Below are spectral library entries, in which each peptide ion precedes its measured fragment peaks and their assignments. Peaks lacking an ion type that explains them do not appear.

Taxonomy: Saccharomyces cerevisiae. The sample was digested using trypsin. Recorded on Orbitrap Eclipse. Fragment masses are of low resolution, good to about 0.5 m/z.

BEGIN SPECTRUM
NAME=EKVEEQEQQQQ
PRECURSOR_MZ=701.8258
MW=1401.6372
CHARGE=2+
Peak;mass/charge;rel. int.;ion
1;258.08;32;b2+ or y2-NH3+
2;403.20;27;y3+
3;468.29;35;b4-H2O+
4;514.22;29;y4-NH3+
5;531.30;100;y4+
6;660.27;96;y5+
7;743.34;33;b6+
8;771.32;22;y6-NH3+
9;788.36;40;y6+
10;854.44;44;b7-H2O+
11;872.53;44;b7+
12;900.36;21;y7-NH3+
13;917.40;83;y7+
14;918.36;37;y7+ isotope
15;982.52;25;b8-H2O+
16;1000.42;22;b8+
17;1110.55;32;b9-H2O+
18;1128.59;79;b9+
19;1129.52;31;b9+ isotope
20;1145.42;41;y9+
21;1238.62;31;b10-H2O+
22;1239.56;41;b10-NH3+
23;1256.61;99;b10+
24;1257.60;38;b10+ isotope
END SPECTRUM
Chance of being right: 0.99

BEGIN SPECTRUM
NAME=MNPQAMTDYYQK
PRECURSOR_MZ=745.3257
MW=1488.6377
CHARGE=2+
Peak;mass/charge;rel. int.;ion
1;246.06;2;b2+
2;525.27;2;b5-NH3+
3;542.15;4;b5+
4;601.28;3;y4+
5;622.68;100;y10++
6;673.23;5;b6+
7;679.70;6;y11++
8;716.22;7;y5+
9;817.27;9;y6+
10;818.29;4;y6+ isotope
11;889.35;2;b8+
12;948.33;14;y7+
13;949.26;5;y7+ isotope
14;1019.38;6;y8+
15;1020.19;4;y8+ isotope
16;1052.30;2;b9+
17;1244.48;17;y10+
18;1245.51;12;y10+ isotope
19;1343.35;4;b11+
20;1344.39;2;b11+ isotope
END SPECTRUM
Chance of being right: 0.99